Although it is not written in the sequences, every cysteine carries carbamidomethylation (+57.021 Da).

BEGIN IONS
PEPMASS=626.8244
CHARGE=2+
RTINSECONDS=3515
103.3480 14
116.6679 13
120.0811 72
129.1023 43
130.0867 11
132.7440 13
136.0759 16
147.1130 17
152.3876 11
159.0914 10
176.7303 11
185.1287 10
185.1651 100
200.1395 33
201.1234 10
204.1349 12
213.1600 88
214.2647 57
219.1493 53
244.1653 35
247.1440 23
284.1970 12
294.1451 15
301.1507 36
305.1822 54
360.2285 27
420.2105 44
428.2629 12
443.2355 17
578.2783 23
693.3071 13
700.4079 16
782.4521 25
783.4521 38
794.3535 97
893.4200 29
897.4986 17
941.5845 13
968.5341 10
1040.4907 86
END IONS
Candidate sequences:
- LVFVTDSAN(+0.98)TGK (99%)
Modified residues: deamidation on N9 | Elemental formula: C55H89N13O20 | Precursor error: -0.3 ppm | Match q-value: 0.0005 | From protein: Neurotrypsin (Prss12, A0A2B4RHJ3) | Protein positions: 1530-1541 | Neutral mass: 1251.634 Da | Stretches of unproven order: L1-V2, S7-A8
Peak labels: 185.1651 [a2], 794.3535 [y8], 213.1600 [b2], 1040.4907 [y10], 120.0811 [imm(F)], 305.1822 [y3], 219.1493 [int. VF-CO], 420.2105 [y4], 129.1023 [y1-H2O], 893.4200 [y9], 360.2285 [b3], 578.2783 [y6], 247.1440 [int. VF], 147.1130 [y1], 693.3071 [y7], 204.1349 [y2], 130.0867 [y1-NH3], 201.1234 [int. VT]

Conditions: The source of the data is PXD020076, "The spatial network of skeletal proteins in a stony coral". Source organism: Stylophora pistillata. Bleached skeletal powder cross-linked with BS3 (5 or 10 mM), decalcified in 0.5 M EDTA into soluble and insoluble fractions, SDS-PAGE stacked, in-gel trypsin digestion; C18 reversed-phase LC-MS/MS on Q Exactive HF, cross-link search. Experimental condition: material: skeleton (cleaned skeletal powder); treatment: BS3 cross-linking; extract: EDTA-soluble skeletal organic matrix. Proteins were digested with trypsin. Spectra from Q Exactive HF.